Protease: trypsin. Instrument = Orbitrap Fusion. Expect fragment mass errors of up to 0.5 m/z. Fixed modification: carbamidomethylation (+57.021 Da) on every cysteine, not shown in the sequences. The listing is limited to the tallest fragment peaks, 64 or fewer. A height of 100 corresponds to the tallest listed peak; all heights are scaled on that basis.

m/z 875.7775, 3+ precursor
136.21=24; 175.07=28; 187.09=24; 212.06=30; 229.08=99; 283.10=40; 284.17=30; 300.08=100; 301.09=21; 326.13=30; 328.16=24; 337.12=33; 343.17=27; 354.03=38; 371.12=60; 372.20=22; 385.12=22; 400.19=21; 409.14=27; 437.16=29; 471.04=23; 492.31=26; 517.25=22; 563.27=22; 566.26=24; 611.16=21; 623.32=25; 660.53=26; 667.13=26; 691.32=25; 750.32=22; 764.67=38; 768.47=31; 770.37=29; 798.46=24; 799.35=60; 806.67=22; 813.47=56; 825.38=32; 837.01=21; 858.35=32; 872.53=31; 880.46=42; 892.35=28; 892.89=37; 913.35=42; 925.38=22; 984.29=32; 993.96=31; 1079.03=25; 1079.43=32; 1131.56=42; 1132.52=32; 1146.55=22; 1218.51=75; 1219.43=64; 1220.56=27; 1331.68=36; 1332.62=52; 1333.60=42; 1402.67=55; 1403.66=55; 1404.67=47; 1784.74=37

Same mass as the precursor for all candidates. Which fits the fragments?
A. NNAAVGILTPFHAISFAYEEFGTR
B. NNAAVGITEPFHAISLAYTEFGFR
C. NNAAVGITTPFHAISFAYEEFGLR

Which one? C, NNAAVGITTPFHAISFAYEEFGLR. Totals of matched b and y ions: 8 for A, 7 for B and 17 for C.

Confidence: 99%
Assigned peaks:
m/z 175.07: y1
m/z 492.31: y4
m/z 750.32: y6
m/z 913.35: y7
m/z 984.29: y8
m/z 1131.56: y9
m/z 566.26: y9++
m/z 1218.51: y10
m/z 1331.68: y11
m/z 1402.67: y12
m/z 770.37: y13++
m/z 563.27: y14+++
m/z 892.89: y15++
m/z 1079.03: y19++
m/z 229.08: b2
m/z 300.08: b3
m/z 371.12: b4
m/z 328.16: y3-NH3
m/z 212.06: b2-NH3
m/z 283.10: b3-NH3
m/z 623.32: b7-NH3
m/z 825.38: b9-NH3
m/z 343.17: a4
m/z 993.96: y17++ or b19-H2O++
m/z 1132.52: y9 isotope
m/z 1219.43: y10 isotope
m/z 1403.66: y12 isotope